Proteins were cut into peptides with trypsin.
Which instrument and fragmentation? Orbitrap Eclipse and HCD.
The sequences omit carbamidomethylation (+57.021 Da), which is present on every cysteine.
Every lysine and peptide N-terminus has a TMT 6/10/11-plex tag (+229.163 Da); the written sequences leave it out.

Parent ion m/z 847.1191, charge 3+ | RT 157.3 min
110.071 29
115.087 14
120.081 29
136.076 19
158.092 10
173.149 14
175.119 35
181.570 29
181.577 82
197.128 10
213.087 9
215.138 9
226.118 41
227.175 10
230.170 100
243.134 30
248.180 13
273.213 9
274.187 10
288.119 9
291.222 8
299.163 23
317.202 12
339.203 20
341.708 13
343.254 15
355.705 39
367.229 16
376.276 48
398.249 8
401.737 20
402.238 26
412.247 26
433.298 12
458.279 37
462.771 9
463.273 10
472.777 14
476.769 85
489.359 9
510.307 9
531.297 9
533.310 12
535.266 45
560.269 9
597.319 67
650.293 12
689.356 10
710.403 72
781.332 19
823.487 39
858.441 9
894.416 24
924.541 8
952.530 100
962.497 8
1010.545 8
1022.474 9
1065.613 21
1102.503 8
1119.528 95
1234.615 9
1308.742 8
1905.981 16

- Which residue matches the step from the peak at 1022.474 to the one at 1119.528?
  Between the peaks lies a gap of 97.054, matching proline (P), for which the residue mass is 97.053.

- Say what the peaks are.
  110.071 immonium H, 158.092 y1-NH3, 175.119 y1, 215.138 int(EI-CO), 226.118 int(PQ), 227.175 int(IL), 230.170 whole tag, 243.134 int(EI), 274.187 y2, 299.163 b3^2, 339.203 int(IPQ), 355.705 b4^2, 367.229 b1, 412.247 b5^2, 476.769 b6^2, 533.310 b7^2, 535.266 y4, 560.269 y9^2, 597.319 b3, 650.293 y5, 710.403 b4, 781.332 y6, 823.487 b5, 894.416 y7, 924.541 a6, 952.530 b6, 1022.474 y8, 1065.613 b7, 1102.503 y9-NH3, 1119.528 y9

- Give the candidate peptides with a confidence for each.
  HTEILEILEIPQLMDTCVR
Certainty: 0.99
Competing matches: nothing close